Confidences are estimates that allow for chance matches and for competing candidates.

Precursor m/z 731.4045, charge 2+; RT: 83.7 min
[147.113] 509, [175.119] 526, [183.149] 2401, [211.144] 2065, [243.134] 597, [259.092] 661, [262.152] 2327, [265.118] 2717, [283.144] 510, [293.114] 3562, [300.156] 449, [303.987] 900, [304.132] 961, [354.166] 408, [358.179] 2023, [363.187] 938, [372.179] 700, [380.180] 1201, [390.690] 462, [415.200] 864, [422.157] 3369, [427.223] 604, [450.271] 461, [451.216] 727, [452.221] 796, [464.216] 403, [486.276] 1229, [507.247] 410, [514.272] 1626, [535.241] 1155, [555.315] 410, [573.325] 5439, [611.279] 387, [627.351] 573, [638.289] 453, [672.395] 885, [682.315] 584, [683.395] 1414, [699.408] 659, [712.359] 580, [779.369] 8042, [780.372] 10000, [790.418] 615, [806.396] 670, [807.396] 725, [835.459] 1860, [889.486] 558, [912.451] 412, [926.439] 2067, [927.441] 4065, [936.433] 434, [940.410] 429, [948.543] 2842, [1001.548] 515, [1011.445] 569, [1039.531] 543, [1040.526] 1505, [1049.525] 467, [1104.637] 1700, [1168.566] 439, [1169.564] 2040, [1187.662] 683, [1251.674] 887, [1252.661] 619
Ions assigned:
| m/z | ion |
|---|---|
| 147.113 | y1 |
| 363.187 | y3 |
| 573.325 | y5 |
| 672.395 | y6 |
| 835.459 | y7 |
| 948.543 | y8 |
| 1104.637 | y10 |
| 1251.674 | y11 |
| 211.144 | b2 |
| 358.179 | b3 |
| 415.200 | b4 |
| 514.272 | b5 |
| 627.351 | b6 |
| 790.418 | b7 |
| 889.486 | b8 |
| 555.315 | y5-H2O |
| 1187.662 | y11-CH4SO |
| 450.271 | b5-CH4SO |
| 183.149 | a2 |
| 486.276 | a5 |
| 699.408 | p-CH4SO(2+) |
| 304.132 | int M(ox)GV |
Proposed sequence: PLM(ox)GVIYVPLTDK
Chance of being right: 99%
Molecular formula: C68H112N14O19S
Mass error: -0.3 ppm
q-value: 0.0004
Taxon: Bos taurus
Measured neutral mass: 1460.794 Da
Order taken from the database: P1-L2, P9-L10, T11-D12

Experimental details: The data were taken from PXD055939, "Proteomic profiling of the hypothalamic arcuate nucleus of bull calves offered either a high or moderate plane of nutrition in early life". The analysed material came from Bos taurus. Recorded for this sample: material: hypothalamic arcuate nucleus. Proteins were cut into peptides with trypsin. Data were collected with HCD fragmentation on Q Exactive HF.